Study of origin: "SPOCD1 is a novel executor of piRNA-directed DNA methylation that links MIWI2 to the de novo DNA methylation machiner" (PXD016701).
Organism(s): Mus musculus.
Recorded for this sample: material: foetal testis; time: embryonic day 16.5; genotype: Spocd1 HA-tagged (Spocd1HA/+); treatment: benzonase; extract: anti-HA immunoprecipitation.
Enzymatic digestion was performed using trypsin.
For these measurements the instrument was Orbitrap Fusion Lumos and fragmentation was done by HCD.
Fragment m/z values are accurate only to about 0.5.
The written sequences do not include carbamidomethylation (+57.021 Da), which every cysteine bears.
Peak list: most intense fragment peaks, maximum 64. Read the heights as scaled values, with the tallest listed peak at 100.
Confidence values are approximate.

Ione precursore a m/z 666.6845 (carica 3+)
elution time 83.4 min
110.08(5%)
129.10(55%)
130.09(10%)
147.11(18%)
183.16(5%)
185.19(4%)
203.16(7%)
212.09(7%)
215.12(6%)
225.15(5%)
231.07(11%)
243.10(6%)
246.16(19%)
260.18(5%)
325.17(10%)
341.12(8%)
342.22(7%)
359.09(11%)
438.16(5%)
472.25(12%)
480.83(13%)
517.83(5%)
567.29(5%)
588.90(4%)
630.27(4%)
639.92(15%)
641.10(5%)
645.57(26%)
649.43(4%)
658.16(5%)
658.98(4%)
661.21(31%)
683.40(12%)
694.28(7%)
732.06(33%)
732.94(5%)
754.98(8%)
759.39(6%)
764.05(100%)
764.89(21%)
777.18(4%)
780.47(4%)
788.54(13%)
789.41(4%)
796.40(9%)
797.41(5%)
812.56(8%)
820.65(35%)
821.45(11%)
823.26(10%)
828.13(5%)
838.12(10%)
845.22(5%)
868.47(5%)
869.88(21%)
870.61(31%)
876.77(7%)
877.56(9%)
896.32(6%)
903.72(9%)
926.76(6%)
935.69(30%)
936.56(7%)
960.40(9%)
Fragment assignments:
147.11: y1+ +K
246.16: y2+ +V
694.28: y6+
823.26: y7+ +E
960.40: y8+ +H
480.83: y8++
764.05: y13++
820.65: y14++ +L
869.88: y15++ +V
935.69: y16++ +M
260.18: b2+ +KM
359.09: b3+ +V
472.25: b4+ +L
683.40: b6+ +PN
796.40: b7+ +L
812.56: b14++
129.10: y1-H2O+
754.98: y13-H2O++
243.10: b2-NH3+
341.12: b3-H2O+
110.08: immonium H
797.41: b7+ 13C
Sequences that fit:
1. KMVLPNLLEHETM[+15.9949]AEVK (99%)
Modified residues: oxidation on M13
Chemical formula: C87H148N22O27S2
Monoisotopic mass: 1997.0326 Da
Matched intensity: 51%
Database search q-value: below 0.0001
Protein match: Secreted frizzled-related protein 1 (Sfrp1, Q8C4U3)
Protein positions: 75-91
Species: Mus musculus